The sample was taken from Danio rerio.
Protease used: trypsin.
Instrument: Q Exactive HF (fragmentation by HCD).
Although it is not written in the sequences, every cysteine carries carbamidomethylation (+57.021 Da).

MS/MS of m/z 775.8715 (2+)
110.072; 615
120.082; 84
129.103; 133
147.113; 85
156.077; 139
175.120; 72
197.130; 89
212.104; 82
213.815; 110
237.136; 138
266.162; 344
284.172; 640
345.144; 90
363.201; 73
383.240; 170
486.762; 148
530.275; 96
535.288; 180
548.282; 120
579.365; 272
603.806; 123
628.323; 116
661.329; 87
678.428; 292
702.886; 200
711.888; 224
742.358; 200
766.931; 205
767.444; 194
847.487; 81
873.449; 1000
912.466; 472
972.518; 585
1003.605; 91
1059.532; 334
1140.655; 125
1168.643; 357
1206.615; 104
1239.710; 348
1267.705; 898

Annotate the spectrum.
ion	m/z
immonium H	110.072
immonium F	120.082
y1	175.120
b3-H2O	212.104
b4	345.144
y3	363.201
y9²⁺	530.275
y10²⁺	603.806
y5	628.323
y11²⁺	661.329
y6	742.358
y8	912.466
y9	1059.532
y10	1206.615

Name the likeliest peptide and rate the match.
GTADFFGLNHQTSR
Confidence: very strong
Likely interfering peptide: RYEVPIDVPVVHK, charge 2, m/z 775.94; its peaks: y1 147.113, y2 284.172, y3 383.240, b4 548.282, y5 579.365, b7 873.449, b8 972.518, y9 1003.605, b10 1168.643, b11 1267.705